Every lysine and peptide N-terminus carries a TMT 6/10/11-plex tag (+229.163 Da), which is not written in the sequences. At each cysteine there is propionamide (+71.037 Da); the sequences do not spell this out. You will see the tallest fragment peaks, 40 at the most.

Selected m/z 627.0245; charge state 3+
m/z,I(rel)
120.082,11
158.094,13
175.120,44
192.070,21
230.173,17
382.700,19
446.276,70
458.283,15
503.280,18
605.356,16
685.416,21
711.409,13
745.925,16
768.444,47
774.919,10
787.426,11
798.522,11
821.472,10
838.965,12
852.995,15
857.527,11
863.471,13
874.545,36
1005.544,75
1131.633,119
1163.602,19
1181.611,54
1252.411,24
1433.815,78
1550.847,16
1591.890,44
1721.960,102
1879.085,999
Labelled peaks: 175.120 y1 +R; 446.276 y4 +GTI; 821.472 y7 +FID; 1005.544 y9 +PS; 503.280 y9(2+); 711.409 y12(2+) +FLR; 1550.847 y13 +E; 458.283 b2 +VE; 605.356 b3 +F; 874.545 b5 +LR; 1433.815 b10; 745.925 b11(2+) +G; 1591.890 b12 +T; 852.995 b13(2+) +I; 158.094 y1-NH3; 857.527 b5-NH3; 787.426 b12-H2O(2+); 1879.085 p; 120.082 imm F; 230.173 intact tag
Sequence: VEFLRPSFIDGTIR, probability 0.99
Modifications: only the fixed ones; Elemental formula: C84[13C]4H140N21[15N]O23; Calculated mass: 1878.0566 Da; Precursor mass error: -2.6 ppm; Bond coverage: 9 of 13; Protein match: Nectin-1 (Nectin1, Q9JKF6); Position in protein: 97-110; Stretches of unproven order: L4-R5, P6-S7, F8-D10

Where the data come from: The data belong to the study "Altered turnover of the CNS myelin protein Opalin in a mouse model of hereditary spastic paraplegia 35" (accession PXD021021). Species of origin: Mus musculus. Recorded for this sample: material: brain myelin; mixed conditions: wild type and FA2H knockout at 6, 13 and 17 months. Proteins were cut into peptides with trypsin. Acquisition instrument: LTQ Orbitrap Velos. Where isotope peaks gave a fragment's charge, it was converted to its singly charged m/z.